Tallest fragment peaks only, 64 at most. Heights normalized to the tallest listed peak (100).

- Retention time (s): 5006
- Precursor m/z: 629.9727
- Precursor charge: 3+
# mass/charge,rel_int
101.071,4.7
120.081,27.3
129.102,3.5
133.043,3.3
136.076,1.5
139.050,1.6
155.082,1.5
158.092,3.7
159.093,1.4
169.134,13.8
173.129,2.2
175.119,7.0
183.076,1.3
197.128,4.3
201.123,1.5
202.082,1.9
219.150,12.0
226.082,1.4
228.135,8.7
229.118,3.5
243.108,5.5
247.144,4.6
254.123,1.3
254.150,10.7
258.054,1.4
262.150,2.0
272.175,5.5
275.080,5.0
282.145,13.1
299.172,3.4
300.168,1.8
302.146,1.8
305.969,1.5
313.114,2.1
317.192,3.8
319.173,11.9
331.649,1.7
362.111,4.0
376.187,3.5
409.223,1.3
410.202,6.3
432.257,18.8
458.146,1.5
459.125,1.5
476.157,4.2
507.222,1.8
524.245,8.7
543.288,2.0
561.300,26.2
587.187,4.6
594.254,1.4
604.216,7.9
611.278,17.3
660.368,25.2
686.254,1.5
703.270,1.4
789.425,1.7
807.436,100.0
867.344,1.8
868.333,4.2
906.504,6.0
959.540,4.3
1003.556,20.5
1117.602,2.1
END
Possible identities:
  [-17.0265]-QAVQNSC[+57.0215]NPVFVELGSR: 99%
Precursor mass error: +0.9 ppm | Share of listed intensity explained: 88% | Backbone bonds with an ion: 15 of 16 | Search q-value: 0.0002 | Source protein: Stage V sporulation protein D (Sporulation-specific penicillin-binding protein) (spoVD, Q182Z0) | Location: 362-378 | Precursor neutral mass: 1886.896 Da
What each peak is: 101.071 Q immonium | 120.081 F immonium | 133.043 C(cam) immonium | 155.082 a_2 | 158.092 y_1-NH3 | 169.134 int(PV-CO) | 175.119 y_1 | 183.076 b_2 | 197.128 int(PV) | 201.123 int(VE-CO) | 202.082 int(NS) | 219.150 int(VF-CO) | 228.135 int(VQ) | 229.118 int(VE) | 243.108 int(QN) | 247.144 int(VF) | 254.150 a_3 | 262.150 y_2 | 275.080 int(C[+57.0215]N) | 282.145 b_3 | 299.172 int(AVQ) | 302.146 y_3-NH3 | 319.173 y_3 | 362.111 int(NSC[+57.0215]) | 376.187 int(FVE) | 410.202 b_4 | 432.257 y_4 | 476.157 int(NSC[+57.0215]N) | 507.222 b_5-NH3 | 524.245 b_5 | 543.288 y_5-H2O | 561.300 y_5 | 594.254 b_6-NH3 | 611.278 b_6 | 660.368 y_6 | 789.425 y_7-H2O | 807.436 y_7 | 867.344 b_8-H2O | 868.333 b_8-NH3 | 906.504 y_8 | 1003.556 y_9 | 1117.602 y_10

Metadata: The sample was taken from Clostridioides difficile 630. Experimental condition: strain: 630; material: spores; extract: total spore proteins, urea 8 M. Protease for the digest: trypsin. Spectra were recorded on Q Exactive HF using HCD fragmentation.